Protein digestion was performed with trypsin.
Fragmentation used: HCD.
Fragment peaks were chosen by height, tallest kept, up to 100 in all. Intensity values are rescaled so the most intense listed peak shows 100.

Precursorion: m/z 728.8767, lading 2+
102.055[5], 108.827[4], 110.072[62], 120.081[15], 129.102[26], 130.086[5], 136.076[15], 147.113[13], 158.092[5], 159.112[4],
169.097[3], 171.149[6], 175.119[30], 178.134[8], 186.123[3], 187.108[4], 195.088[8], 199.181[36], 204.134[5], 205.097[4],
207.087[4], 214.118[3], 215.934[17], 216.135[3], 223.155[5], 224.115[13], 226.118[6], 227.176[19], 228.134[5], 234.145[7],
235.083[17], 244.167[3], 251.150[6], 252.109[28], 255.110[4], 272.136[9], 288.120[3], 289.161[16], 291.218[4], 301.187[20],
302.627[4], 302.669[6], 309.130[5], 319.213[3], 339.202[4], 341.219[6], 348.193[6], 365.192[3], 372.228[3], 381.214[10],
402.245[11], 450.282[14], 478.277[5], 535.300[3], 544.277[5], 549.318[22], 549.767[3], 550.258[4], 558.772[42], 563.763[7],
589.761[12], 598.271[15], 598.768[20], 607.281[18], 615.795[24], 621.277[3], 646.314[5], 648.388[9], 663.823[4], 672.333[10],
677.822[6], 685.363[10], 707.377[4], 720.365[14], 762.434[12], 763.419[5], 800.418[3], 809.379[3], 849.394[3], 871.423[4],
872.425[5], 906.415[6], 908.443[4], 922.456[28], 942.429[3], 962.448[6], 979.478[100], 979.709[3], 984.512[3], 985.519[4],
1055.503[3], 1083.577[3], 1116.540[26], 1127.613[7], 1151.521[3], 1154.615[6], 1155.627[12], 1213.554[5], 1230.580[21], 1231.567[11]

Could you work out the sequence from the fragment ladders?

Precursor: m/z 728.8767; charge: 2+; neutral mass: 1455.739 Da.

The y series goes from the C-terminus, and its starting value is water plus a proton (19.018):
y1 175.119: +156.101 = R
y2 289.161: +114.042 = N
y3 402.245: +113.084 = L/I
y4 549.318: +147.073 = F
y5 648.388: +99.070 = V
y6 762.434: +114.046 = N
y7 922.456: +160.022 = C(+57.02)
y8 979.478: +57.022 = G
y9 1116.540: +137.062 = H
y10 1230.580: +114.040 = N
Spacing between the final y ion and MH+: 226.17 = a mass that would fit L/I + L/I

b series (read from the N-terminus; start 1.007, a proton):
b2 227.176: +226.169 = a mass that would fit L/I + L/I
b3 341.219: +114.043 = N
b4 478.277: +137.058 = H
b5 535.300: +57.023 = G
b7 809.379: +274.079 = a mass that would fit C(+57.02) + N
b8 908.443: +99.064 = V
b9 1055.503: +147.060 = F
Delta (MH+ - H2O - last b): 383.23 = unidentified residues

That gives (226.169 Da)NHGC[Carbamidomethyl]NVFLNR; these steps do not settle the rest. Each L may be isoleucine.

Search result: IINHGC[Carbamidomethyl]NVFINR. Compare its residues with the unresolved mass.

II accounts for the 226.169 gap (calc. 226.168).
Whole peptide: calculated 1455.741 Da, measured 1455.739.

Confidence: 99%
Identified fragments: immonium H 110.07; immonium F 120.08; y1-17 158.09; y1 175.12; int NV-28 186.12; int HG 195.09; a2 199.18; int NV 214.12; int NH-28 224.12; b2 227.18; int IN 228.13; int NH 252.11; y2-17 272.14; y2 289.16; int NHG 309.13; b3 341.22; int INH 365.19; y3 402.25; a4 450.28; b4 478.28; b5 535.30; y4 549.32; y9-17(2+) 550.26; y9(2+) 558.77; y10-17(2+) 607.28; y10(2+) 615.80; y5 648.39; y11-17(2+) 663.82; y11(2+) 672.33; prec-17(2+) 720.37; y6 762.43; b7 809.38; b8 908.44; y7 922.46; y8-17 962.45; y8 979.48; b9 1055.50; y9 1116.54; y10-17 1213.55; y10 1230.58